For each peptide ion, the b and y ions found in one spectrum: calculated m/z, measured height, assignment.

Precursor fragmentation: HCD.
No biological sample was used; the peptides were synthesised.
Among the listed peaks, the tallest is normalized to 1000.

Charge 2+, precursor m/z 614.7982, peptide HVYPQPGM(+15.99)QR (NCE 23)
175.119 10 y1; 237.135 730 b2; 400.198 480 b3; 415.203 70 y7²⁺; 496.735 160 y8²⁺;
546.269 20 y9²⁺; 604.287 100 y5; 625.309 90 b5; 732.346 20 y6; 829.398 760 y7;
992.462 1000 y8; 1091.530 100 y9

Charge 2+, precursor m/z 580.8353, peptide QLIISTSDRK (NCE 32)
147.113 50 y1; 242.150 460 b2; 303.214 180 y2; 347.180 60 y6²⁺; 355.234 330 b3;
403.722 140 y7²⁺; 418.241 20 y3; 460.264 80 y8²⁺; 468.318 20 b4; 505.273 90 y4;
507.783 160 b9²⁺; 516.806 30 y9²⁺; 606.321 250 y5; 693.353 1000 y6; 806.437 870 y7;
919.521 710 y8; 1032.605 40 y9

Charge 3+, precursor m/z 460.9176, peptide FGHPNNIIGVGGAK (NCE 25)
147.113 30 y1; 218.150 20 y2; 275.171 30 y3; 301.187 50 y7²⁺; 332.193 140 y4;
334.151 80 b6²⁺; 342.156 40 b3; 390.693 120 b7²⁺; 431.261 60 y5; 447.235 10 b8²⁺;
488.283 1000 y6; 520.298 10 y11²⁺; 553.252 20 b5; 601.367 800 y7; 667.295 610 b6;
714.451 20 y8; 780.379 420 b7; 893.463 10 b8; 950.484 20 b9

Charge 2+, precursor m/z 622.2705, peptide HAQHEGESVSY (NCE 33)
182.081 315 y1; 209.103 120 b2; 269.113 500 y2; 302.135 87 b5²⁺; 330.646 98 b6²⁺;
337.162 54 b3; 368.182 22 y3; 395.167 457 b7²⁺; 438.683 1000 b8²⁺; 474.221 413 b4;
488.218 76 b9²⁺; 531.734 207 b10²⁺; 603.263 141 b5; 660.285 54 b6; 789.327 217 b7;
876.359 239 b8; 907.379 22 y8; 975.428 109 b9; 1062.460 22 b10; 1106.475 22 y10

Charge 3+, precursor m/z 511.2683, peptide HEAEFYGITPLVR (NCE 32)
175.119 110 y1; 242.666 290 y4²⁺; 267.109 160 b2; 274.187 50 y2; 293.190 110 y5²⁺;
338.146 50 b3; 387.271 110 y3; 389.164 30 b6²⁺; 417.674 20 b7²⁺; 467.188 230 b4;
484.324 1000 y4; 524.740 60 b9²⁺; 585.372 620 y5; 614.257 480 b5; 698.456 110 y6;
755.477 390 y7; 777.320 80 b6; 834.342 530 b7; 918.541 30 y8; 947.426 80 b8

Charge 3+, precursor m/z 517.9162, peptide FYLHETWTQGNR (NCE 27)
175.119 60 y1; 237.625 60 y4²⁺; 288.148 170 y5²⁺; 289.162 20 y2; 311.139 150 b2;
345.666 20 b5²⁺; 346.183 800 y3; 381.188 50 y6²⁺; 396.190 40 b6²⁺; 424.223 10 b3;
474.242 1000 y4; 489.229 150 b7²⁺; 539.753 40 b8²⁺; 561.282 60 b4; 564.763 210 y9²⁺;
575.290 920 y5; 603.783 40 b9²⁺; 621.305 340 y10²⁺; 690.325 120 b5; 702.836 670 y11²⁺;
761.369 120 y6; 791.372 390 b6; 862.417 90 y7; 977.452 160 b7; 991.459 140 y8;
1078.499 50 b8